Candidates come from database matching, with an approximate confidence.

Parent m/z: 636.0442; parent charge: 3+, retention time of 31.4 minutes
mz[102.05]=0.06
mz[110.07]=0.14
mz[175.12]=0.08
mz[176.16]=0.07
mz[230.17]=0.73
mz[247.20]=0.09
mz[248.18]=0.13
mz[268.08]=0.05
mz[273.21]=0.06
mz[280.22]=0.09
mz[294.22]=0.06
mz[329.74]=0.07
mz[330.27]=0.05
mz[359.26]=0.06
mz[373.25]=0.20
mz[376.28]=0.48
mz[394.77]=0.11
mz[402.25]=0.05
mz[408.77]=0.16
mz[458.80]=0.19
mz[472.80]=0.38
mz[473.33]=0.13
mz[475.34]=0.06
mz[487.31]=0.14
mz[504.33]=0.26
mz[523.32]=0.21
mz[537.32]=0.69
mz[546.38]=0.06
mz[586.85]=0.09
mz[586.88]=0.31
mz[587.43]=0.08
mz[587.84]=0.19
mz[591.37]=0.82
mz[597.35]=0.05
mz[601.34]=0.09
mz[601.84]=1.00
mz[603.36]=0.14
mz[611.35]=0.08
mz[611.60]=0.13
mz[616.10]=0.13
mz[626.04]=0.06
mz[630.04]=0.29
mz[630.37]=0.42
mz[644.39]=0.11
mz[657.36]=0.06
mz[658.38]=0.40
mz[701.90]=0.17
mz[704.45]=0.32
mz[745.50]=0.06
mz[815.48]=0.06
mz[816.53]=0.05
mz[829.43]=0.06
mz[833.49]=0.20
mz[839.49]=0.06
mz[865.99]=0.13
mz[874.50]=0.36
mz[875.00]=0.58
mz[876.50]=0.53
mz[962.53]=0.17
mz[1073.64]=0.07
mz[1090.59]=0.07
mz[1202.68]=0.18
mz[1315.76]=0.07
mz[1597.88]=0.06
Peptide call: [+229.1629]-K[+229.1629]ASAQEEISQK[+229.1629] (99%)
Modifications: a TMT 6/10/11-plex tag on the N-terminus, a TMT 6/10/11-plex tag on K1 and a TMT 6/10/11-plex tag on K11
Chemical formula: C74[13C]12H147N18[15N]3O26
Precursor error: -1.7 ppm
Order taken from the database: none
What each peak is: 102.05: immonium E, 230.17: whole tag, 294.22: b1(2+), 329.74: b2(2+), 373.25: b3(2+), 376.28: y1, 408.77: b4(2+), 472.80: b5(2+), 487.31: y2-NH3, 504.33: y2, 537.32: b6(2+), 587.43: b1, 591.37: y3, 601.84: b7(2+), 630.04: parent-H2O(3+), 630.37: parent-NH3(3+), 658.38: b8(2+), 701.90: b9(2+), 704.45: y4, 745.50: b3, 815.48: y5-H2O, 816.53: b4, 833.49: y5, 962.53: y6, 1073.64: b6, 1090.59: y7, 1202.68: b7, 1315.76: b8

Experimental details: The sample is from Mus musculus. Conditions of this sample: strain: C57BL/6J; material: quadriceps muscle; extract: TiO2 phosphopeptide enrichment (acetyl-lysine flow-through); sex: female; mixed groups: young, aged, aged + Corylin, pooled reference. The digesting enzyme was trypsin. Mass spectrometer used: Orbitrap Fusion Lumos.